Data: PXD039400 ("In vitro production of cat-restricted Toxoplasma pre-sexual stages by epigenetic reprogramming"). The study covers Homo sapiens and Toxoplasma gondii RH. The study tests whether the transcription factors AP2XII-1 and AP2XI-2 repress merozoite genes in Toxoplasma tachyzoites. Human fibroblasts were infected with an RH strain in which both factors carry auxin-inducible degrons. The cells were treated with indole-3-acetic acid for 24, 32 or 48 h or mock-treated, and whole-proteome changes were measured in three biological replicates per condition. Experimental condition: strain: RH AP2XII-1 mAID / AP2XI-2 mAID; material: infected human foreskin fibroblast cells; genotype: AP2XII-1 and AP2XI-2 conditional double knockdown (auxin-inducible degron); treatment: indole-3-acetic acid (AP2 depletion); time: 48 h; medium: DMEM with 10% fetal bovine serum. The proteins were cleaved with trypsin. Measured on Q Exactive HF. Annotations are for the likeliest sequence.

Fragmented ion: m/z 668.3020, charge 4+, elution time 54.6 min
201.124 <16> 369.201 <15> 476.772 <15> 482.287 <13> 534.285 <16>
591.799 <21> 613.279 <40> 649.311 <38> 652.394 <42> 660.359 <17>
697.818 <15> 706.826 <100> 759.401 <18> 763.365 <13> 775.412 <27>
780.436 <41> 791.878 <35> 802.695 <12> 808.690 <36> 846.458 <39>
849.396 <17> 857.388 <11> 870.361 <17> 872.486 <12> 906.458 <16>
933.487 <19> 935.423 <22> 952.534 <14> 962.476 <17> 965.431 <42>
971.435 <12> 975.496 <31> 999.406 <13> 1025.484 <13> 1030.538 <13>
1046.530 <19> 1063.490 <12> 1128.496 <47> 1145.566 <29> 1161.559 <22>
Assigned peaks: 369.201 y3 | 482.287 y4 | 652.394 y6 | 952.534 y9 | 476.772 y9 2+ | 534.285 y10 2+ | 591.799 y11 2+ | 649.311 y12 2+ | 706.826 y13 2+ | 763.365 y14 2+ | 791.878 y15 2+ | 849.396 y16 2+ | 971.435 y18 2+ | 697.818 y13-H2O 2+ | 201.124 a2
Peptide call: DLQEKDEDDGLDDDDGDKGLIHGR, very high
Formula: C107H168N32O48; Matched intensity: 39%; Bonds covered: 12 of 23; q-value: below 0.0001; Precursor neutral mass: 2669.179 Da